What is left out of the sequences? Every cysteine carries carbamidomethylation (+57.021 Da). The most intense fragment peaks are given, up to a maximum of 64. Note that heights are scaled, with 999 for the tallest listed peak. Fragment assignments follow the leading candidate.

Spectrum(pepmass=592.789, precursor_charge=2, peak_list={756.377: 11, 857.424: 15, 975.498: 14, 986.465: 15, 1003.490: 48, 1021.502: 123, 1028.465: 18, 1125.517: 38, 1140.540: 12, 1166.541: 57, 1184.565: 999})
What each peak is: b6-NH3 = 756.38; b7-NH3 = 857.42; a8 = 975.50; b8-NH3 = 986.47; b8 = 1003.49; y8 = 1028.47; p = 1184.57
Top candidate: RPREAYTEY [very likely, 90%]
PTMs: none | Monoisotopic mass: 1183.5622 Da | Explained intensity: 83% | Order not fixed by the main ion series: P2-E8

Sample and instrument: Undigested sample; no protease applied. The peptides were measured on Orbitrap Fusion Lumos.